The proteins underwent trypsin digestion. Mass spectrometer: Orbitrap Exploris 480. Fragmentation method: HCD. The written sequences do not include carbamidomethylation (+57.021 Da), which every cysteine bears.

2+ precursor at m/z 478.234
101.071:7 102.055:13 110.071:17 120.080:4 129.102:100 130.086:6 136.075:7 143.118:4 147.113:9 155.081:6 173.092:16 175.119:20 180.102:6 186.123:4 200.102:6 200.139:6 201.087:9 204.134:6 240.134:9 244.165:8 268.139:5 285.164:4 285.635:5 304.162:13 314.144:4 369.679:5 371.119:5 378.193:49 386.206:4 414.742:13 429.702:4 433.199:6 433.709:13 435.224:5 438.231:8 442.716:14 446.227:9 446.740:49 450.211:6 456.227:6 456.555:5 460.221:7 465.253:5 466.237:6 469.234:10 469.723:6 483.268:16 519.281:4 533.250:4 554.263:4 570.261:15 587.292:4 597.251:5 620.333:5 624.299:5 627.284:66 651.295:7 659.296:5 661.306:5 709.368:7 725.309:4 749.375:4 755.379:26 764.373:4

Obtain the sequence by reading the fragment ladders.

Precursor record: m/z 478.234 | charge 2+ | neutral mass 954.453 Da.

Reading from the C-terminal end, the y series starts at water plus a proton (19.018):
y1 175.119: +156.101 = R
y2 304.162: +129.043 = E
y3 433.199: +129.037 = E
y4 570.261: +137.062 = H
y5 627.284: +57.023 = G
y6 755.379: +128.095 = K
Gap from the last y ion to MH+: 200.08 = possibly A + E

The b series goes from the N-terminus, and its starting value is a proton (1.007):
b2 201.087: +200.080 = possibly A + E
b4 386.206: +185.119 = possibly G + K

That gives <200.080>KGHEER; these steps do not settle the rest.

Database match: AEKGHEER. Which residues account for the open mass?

The gap of 200.080 is AE, calculated 200.080.
The peptide's calculated mass is 954.452 Da.

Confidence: confident, 99%
Ions assigned:
102.055 → immonium E
110.071 → immonium H
173.092 → a2
175.119 → y1
186.123 → KG internal
201.087 → b2
285.635 → y4++
304.162 → y2
314.144 → y5++
369.679 → y6-NH3++
378.193 → y6++
386.206 → b4
433.199 → y3
433.709 → y7-H2O++
442.716 → y7++
469.234 → precursor-H2O++
469.723 → precursor-NH3++
570.261 → y4
627.284 → y5
755.379 → y6